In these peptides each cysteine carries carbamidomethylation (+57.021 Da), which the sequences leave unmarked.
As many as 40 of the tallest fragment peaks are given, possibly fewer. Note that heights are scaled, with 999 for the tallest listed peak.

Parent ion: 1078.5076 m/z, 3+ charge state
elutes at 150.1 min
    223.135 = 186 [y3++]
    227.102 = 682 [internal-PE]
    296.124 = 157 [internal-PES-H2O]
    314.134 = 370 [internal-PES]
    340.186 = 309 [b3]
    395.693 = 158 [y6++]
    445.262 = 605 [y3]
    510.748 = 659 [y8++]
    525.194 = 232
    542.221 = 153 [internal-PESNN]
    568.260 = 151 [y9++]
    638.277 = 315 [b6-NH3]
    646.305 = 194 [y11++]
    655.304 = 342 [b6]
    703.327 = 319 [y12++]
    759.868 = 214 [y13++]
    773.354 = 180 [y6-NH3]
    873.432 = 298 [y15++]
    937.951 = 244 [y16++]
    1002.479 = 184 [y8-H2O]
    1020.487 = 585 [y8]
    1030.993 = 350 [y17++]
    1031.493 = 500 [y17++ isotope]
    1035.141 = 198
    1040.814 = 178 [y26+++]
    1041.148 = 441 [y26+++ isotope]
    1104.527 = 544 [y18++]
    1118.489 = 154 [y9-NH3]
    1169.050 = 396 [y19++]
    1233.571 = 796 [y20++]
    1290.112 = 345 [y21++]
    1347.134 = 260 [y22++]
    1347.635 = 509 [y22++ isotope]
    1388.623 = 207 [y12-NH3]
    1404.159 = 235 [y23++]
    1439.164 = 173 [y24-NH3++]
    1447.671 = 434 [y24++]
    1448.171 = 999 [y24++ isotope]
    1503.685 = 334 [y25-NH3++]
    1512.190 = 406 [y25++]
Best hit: LPESNNLEEFWENLLNGVDMVTEDNRR [99%]
Modified residues: none
Monoisotopic mass: 3232.5095 Da
Explained intensity: 97%
Cleavages seen: 19 of 26

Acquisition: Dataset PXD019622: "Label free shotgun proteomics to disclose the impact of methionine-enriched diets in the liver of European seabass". Species: Dicentrarchus labrax. Conditions of this sample: material: liver; time: 85 days of feeding. Digestion was done with trypsin. Mass spectrometer used: Q Exactive.